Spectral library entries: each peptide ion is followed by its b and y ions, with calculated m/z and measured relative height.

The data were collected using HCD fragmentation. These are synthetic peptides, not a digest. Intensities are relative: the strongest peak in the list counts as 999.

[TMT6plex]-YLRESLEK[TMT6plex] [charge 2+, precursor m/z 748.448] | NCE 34
376.276 <999> [y1]
393.234 <310> [b1]
495.793 <100> [y6 2+]
505.318 <190> [y2]
506.318 <180> [b2]
552.335 <120> [y7 2+]
560.814 <200> [b7 2+]
618.402 <120> [y3]
705.434 <360> [y4]
791.461 <140> [b4]
834.477 <410> [y5]
991.577 <90> [b6]
1120.620 <410> [b7]

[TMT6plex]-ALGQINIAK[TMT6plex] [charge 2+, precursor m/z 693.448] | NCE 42
301.207 <999> [b1]
376.276 <410> [y1]
414.291 <300> [b2]
447.313 <380> [y2]
471.313 <240> [b3]
560.397 <120> [y3]
599.371 <480> [b4]
674.440 <180> [y4]
712.456 <140> [b5]
787.524 <80> [y5]
826.498 <300> [b6]
915.582 <20> [y6]
939.582 <70> [b7]
972.604 <60> [y7]
1010.620 <30> [b8]
1085.688 <20> [y8]

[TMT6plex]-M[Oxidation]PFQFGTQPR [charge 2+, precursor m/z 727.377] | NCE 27
175.119 <70> [y1]
272.172 <230> [y2]
377.206 <999> [b1]
400.230 <50> [y3]
501.278 <20> [y4]
539.277 <50> [y9 2+]
558.299 <100> [y5]
621.327 <50> [b3]
705.368 <200> [y6]
749.385 <90> [b4]
833.426 <70> [y7]
896.454 <40> [b5]
953.475 <20> [b6]
980.495 <30> [y8]
1054.523 <20> [b7]
1077.548 <679> [y9]
1182.582 <60> [b8]

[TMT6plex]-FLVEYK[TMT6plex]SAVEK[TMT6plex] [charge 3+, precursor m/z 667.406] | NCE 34
376.276 <470> [y1]
377.239 <659> [b1]
490.323 <500> [b2]
505.318 <410> [y2]
560.361 <210> [y6 2+]
589.391 <340> [b3]
604.387 <320> [y3]
619.881 <749> [b6 2+]
641.892 <999> [y7 2+]
663.397 <420> [b7 2+]
675.424 <260> [y4]
698.916 <500> [b8 2+]
706.414 <549> [y8 2+]
718.434 <430> [b4]
748.450 <310> [b9 2+]
755.948 <559> [y9 2+]
762.456 <420> [y5]
812.490 <609> [y10 2+]
812.971 <729> [b10 2+]
881.497 <80> [b5]

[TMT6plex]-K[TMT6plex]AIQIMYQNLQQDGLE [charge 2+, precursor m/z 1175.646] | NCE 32
148.060 <40> [y1]
261.145 <30> [y2]
318.166 <10> [y3]
433.193 <20> [y4]
561.251 <110> [y5]
587.428 <240> [b1]
658.465 <170> [b2]
689.310 <60> [y6]
717.931 <599> [b8 2+]
771.549 <240> [b3]
774.952 <999> [b9 2+]
802.394 <20> [y7]
831.494 <559> [b10 2+]
895.524 <330> [b11 2+]
899.608 <370> [b4]
916.437 <20> [y8]
959.553 <120> [b12 2+]
1012.692 <350> [b5]
1017.066 <220> [b13 2+]
1045.577 <140> [b14 2+]
1102.119 <50> [b15 2+]
1143.732 <360> [b6]
1306.796 <190> [b7]
1434.854 <140> [b8]
1548.897 <130> [b9]
1661.981 <60> [b10]
1790.040 <20> [b11]

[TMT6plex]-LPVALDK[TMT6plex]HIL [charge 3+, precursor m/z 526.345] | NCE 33
245.186 <90> [y2]
343.254 <231> [b1]
370.255 <115> [y4 2+]
382.245 <77> [y3]
427.768 <38> [y5 2+]
484.311 <38> [y6 2+]
519.829 <26> [y7 2+]
539.375 <128> [b3]
598.394 <999> [b7 2+]
610.413 <167> [b4]
617.890 <64> [y9 2+]
666.924 <359> [b8 2+]
723.497 <13> [b5]
739.503 <13> [y4]
838.524 <77> [b6]
854.530 <38> [y5]

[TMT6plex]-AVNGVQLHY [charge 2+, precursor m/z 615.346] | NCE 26
182.081 <10> [y1]
301.207 <20> [b1]
319.140 <400> [y2]
400.276 <20> [b2]
432.224 <80> [y3]
524.809 <470> [b8 2+]
560.283 <40> [y4]
571.340 <90> [b4]
670.409 <220> [b5]
798.467 <559> [b6]
830.416 <20> [y7]
911.551 <999> [b7]
929.484 <20> [y8]

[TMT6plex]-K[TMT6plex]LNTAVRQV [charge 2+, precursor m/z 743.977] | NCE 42
402.246 <120> [y3]
458.305 <599> [b4 2+]
493.824 <999> [b5 2+]
501.314 <130> [y4]
543.358 <430> [b6 2+]
572.352 <140> [y5]
587.428 <350> [b1]
621.408 <519> [b7 2+]
673.399 <270> [y6]
685.438 <130> [b8 2+]
787.442 <130> [y7]
814.555 <210> [b3]
900.526 <230> [y8]
915.603 <160> [b4]
986.640 <240> [b5]
1085.708 <170> [b6]

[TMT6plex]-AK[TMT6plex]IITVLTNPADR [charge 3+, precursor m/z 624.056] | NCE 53
175.119 <999> [y1]
290.146 <70> [y2]
301.207 <320> [b1]
329.736 <519> [b2 2+]
361.183 <40> [y3]
386.278 <480> [b3 2+]
442.820 <420> [b4 2+]
458.236 <220> [y4]
493.344 <400> [b5 2+]
542.878 <110> [b6 2+]
572.279 <50> [y5]
599.420 <30> [b7 2+]
658.465 <90> [b2]
673.326 <40> [y6]
771.549 <50> [b3]
786.410 <40> [y7]
884.633 <30> [b4]
885.479 <10> [y8]
985.681 <20> [b5]
986.527 <20> [y9]

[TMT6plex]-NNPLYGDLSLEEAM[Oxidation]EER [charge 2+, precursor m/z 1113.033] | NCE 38
175.119 <340> [y1]
304.162 <320> [y2]
344.213 <699> [b1]
433.204 <80> [y3]
458.256 <999> [b2]
555.309 <250> [b3]
668.393 <420> [b4]
780.319 <30> [y6]
831.456 <250> [b5]
888.478 <50> [b6]
1003.505 <360> [b7]
1109.478 <20> [y9]
1116.589 <70> [b8]
1203.621 <80> [b9]
1222.562 <30> [y10]
1316.705 <30> [b10]
1445.747 <50> [b11]
1574.790 <30> [b12]

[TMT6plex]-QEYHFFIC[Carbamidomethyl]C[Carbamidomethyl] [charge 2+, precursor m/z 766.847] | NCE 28
179.048 <90> [y1]
339.079 <739> [y2]
358.229 <30> [b1]
394.200 <799> [b4 2+]
452.163 <120> [y3]
467.735 <999> [b5 2+]
487.271 <130> [b2]
541.269 <849> [b6 2+]
597.811 <290> [b7 2+]
599.232 <40> [y4]
650.335 <260> [b3]
677.826 <160> [b8 2+]
746.300 <20> [y5]
787.394 <470> [b4]
883.359 <20> [y6]
934.462 <340> [b5]
1081.530 <380> [b6]
1194.615 <240> [b7]
1354.645 <10> [b8]

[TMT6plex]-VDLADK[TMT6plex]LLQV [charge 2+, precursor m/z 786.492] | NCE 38
246.145 <40> [y2]
329.239 <370> [b1]
444.266 <969> [b2]
550.839 <509> [b6 2+]
557.350 <200> [b3]
607.381 <869> [b7 2+]
628.387 <220> [b4]
663.924 <999> [b8 2+]
727.953 <749> [b9 2+]
743.414 <729> [b5]
829.571 <470> [y5]
944.598 <170> [y6]
1015.635 <140> [y7]
1128.719 <210> [y8]
1243.746 <220> [y9]